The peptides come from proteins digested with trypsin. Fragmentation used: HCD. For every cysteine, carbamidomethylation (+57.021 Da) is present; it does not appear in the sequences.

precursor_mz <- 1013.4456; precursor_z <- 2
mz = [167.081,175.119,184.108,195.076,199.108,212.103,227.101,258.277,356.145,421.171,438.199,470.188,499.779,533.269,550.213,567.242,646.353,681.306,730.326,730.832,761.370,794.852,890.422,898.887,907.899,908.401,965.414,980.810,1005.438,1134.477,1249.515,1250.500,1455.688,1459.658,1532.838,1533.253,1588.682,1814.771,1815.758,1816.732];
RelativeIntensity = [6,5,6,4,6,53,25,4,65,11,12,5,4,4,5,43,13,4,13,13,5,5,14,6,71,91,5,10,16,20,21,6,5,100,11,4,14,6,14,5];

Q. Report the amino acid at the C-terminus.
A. R, that is, arginine.

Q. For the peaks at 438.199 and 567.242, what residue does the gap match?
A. Delta = 129.043; match: glutamate (E) (residue mass 129.043).

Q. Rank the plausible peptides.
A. PNPEEPIDEDEDIQTER
Confidence in the match: almost certain, 99%

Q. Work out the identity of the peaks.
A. 1459.658 (y12), 908.401 (y15^2 M+1), 907.899 (y15^2), 356.145 (int(PEE)), 212.103 (b2), 567.242 (b5), 227.101 (int(PE)), 1249.515 (y10), 1134.477 (y9), 1005.438 (y8), 1588.682 (y13), 890.422 (y7), 646.353 (y5), 730.832 (y12^2 M+1), 730.326 (y12^2), 438.199 (b4), 421.171 (b4-NH3), 199.108 (int(PE-CO)), 898.887 (y15-H2O^2), 1814.771 (y15), 184.108 (a2), 550.213 (b5-NH3), 175.119 (y1), 761.370 (y6), 794.852 (y13^2), 470.188 (int(NPEE)), 533.269 (y4), 681.306 (int(PEEPID)), 195.076 (b2-NH3)